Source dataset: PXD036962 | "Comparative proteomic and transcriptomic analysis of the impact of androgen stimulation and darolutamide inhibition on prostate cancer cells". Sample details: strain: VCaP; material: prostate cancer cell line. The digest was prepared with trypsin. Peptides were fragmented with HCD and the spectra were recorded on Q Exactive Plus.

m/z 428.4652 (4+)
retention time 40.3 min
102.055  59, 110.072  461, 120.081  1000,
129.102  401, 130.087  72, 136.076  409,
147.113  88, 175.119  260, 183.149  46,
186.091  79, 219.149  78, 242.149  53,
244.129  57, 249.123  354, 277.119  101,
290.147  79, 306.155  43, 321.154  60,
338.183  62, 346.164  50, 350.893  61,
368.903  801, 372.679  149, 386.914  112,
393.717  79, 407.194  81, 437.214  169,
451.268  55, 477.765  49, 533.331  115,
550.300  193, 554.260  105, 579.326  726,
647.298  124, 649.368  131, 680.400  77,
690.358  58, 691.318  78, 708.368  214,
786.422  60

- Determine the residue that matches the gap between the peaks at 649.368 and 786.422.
  Here the gap is 137.054, a match for histidine (H) with its residue mass of 137.059.

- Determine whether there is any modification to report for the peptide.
  Yes, list oxidation on M5.

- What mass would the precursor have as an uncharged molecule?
  Subtract 1.00728 from the m/z and multiply the result by 4: 1709.832 Da.

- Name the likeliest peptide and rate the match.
  KHETM(ox)NPAHVLFDR (prob. 99%)

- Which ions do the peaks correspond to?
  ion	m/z
imm. F	120.081
imm. H	110.072
y(1)	175.119
y(4)	550.300
y(3)	437.214
y(5)	649.368
y(6)^2+	393.717
y(2)	290.147
y(6)	786.422
imm. E	102.055
y(8)^2+	477.765
int PAH	306.155

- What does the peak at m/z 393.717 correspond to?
  m/z 393.717: y(6)^2+, the last 6 residues (HVLFDR), charge 2+.

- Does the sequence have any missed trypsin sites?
  Cleavage was missed after K1, for a total of 1.